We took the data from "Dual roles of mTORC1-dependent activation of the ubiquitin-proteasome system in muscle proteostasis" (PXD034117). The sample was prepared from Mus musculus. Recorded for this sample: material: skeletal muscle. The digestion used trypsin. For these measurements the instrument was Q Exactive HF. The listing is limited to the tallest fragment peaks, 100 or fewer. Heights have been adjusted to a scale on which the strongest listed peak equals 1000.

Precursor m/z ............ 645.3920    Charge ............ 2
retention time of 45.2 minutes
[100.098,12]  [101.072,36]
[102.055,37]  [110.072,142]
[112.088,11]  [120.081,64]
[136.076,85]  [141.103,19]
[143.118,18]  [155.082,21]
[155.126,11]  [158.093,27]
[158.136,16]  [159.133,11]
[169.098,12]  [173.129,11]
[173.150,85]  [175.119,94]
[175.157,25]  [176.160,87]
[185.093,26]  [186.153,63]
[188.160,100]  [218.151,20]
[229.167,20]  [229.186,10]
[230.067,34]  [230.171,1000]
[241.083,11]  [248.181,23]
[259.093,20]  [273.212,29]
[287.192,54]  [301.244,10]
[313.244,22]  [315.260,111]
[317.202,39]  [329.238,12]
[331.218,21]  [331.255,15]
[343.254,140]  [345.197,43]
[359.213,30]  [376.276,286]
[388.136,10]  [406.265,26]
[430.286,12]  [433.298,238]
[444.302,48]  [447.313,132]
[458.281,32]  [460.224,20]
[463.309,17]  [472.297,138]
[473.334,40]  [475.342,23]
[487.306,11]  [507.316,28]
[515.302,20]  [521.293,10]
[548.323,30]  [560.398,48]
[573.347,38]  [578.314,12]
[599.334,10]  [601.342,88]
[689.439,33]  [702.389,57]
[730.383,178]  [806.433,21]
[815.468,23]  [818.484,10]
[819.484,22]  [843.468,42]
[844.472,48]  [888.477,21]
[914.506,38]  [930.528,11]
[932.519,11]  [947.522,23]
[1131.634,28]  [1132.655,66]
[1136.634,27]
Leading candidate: (tmt)-LEEEIAK(tmt) (0.70) / (tmt)-LEEELAK(tmt) (0.30)
Annotation (best match):
230.171	cleaved tag
376.276	y1
730.383	b4
343.254	b1
472.297	b2
447.313	y2
315.260	a1
601.342	b3
702.389	a4
560.398	y3
444.302	a2
843.468	b5
914.506	b6
573.347	a3
102.055	Imm-E
689.439	y4
947.522	y6
815.468	a5
430.286	y2-NH3
388.136	int(EEE)
818.484	y5